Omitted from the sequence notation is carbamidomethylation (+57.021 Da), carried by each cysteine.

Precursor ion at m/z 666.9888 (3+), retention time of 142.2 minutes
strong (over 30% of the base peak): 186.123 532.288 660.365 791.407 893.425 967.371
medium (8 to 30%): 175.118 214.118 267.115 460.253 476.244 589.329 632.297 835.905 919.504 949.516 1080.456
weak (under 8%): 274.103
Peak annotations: 175.12 (y1 +R); 476.24 (y4 +ETA); 589.33 (y5 +I); 660.37 (y6 +A); 791.41 (y7 +M); 919.50 (y8 +K); 460.25 (y8^2); 835.91 (y15^2); 893.43 (y16^2 +D); 214.12 (b2 +NV); 967.37 (b9); 1080.46 (b10 +I); 186.12 (a2)
What it could be:
* NVDGHDAEEIKMAIETAR [99%]
PTMs: none
Chemical formula: C82H135N25O31S
Precursor error: -1.5 ppm
Explained intensity: 86%
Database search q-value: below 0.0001
From protein: Transketolase (tktA, Q88D62)
Taxon: Pseudomonas putida
Observed mass: 1997.945 Da

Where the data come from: The sample was taken from Pseudomonas putida KT2440. Proteins were proteolysed with trypsin. Acquisition was done on LTQ Orbitrap XL.